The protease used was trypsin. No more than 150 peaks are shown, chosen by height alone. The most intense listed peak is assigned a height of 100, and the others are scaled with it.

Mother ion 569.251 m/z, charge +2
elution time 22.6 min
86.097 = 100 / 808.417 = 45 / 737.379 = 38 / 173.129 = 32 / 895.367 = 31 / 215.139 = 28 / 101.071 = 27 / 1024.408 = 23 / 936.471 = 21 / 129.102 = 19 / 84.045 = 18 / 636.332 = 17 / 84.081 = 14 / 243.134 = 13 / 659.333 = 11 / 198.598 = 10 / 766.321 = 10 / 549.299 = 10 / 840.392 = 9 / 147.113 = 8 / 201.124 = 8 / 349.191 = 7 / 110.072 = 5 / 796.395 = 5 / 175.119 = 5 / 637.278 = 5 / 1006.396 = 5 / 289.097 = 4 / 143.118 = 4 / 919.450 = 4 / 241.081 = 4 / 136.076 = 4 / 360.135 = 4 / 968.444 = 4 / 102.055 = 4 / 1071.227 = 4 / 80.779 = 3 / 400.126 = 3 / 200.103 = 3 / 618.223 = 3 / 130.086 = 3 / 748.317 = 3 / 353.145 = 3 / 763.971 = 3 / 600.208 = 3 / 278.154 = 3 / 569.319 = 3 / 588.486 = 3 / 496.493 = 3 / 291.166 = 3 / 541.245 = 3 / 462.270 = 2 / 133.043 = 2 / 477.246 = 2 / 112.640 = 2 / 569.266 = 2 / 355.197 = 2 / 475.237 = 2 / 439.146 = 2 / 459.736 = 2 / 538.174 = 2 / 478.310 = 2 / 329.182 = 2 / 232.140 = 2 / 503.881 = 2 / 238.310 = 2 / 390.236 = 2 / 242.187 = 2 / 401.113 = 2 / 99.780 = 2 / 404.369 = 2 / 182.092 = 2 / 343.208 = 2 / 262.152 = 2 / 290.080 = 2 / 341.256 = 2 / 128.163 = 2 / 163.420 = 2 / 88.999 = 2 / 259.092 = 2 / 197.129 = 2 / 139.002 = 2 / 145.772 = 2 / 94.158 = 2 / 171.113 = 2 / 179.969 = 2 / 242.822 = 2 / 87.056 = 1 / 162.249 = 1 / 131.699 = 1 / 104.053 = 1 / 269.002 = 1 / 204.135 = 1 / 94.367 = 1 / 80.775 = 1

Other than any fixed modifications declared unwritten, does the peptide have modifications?
Yes, as follows: carbamidomethylation on C5.

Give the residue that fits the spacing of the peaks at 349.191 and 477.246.
The separation is 128.055, consistent with glutamine (Q) at residue mass 128.059.

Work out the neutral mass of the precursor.
1136.487 Da, from (m/z − 1.00728) × 2.

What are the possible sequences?
  IEEEC(+57.02)QAMK - very high, 99%

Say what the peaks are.
147.113 y1
278.154 y2
349.191 y3
477.246 y4
637.278 y5
766.321 y6
895.367 y7
1024.408 y8
243.134 b2
129.102 y1-H2O
130.086 y1-NH3
748.317 y6-H2O
1006.396 y8-H2O
215.139 a2
360.135 int(C(+57.02)QA)
84.045 immonium E-H2O
84.081 immonium K-NH3
86.097 immonium L/I
101.071 immonium Q
102.055 immonium E
104.053 immonium M
133.043 immonium C(cam)
Probable second peptide in the scan: LKVHGPDVSGK, charge 2, m/z 568.83; its peaks: y2 204.135, b2 242.187, y3 291.166, b3 341.256, y4 390.236, b4 478.310, y7 659.333, y8 796.395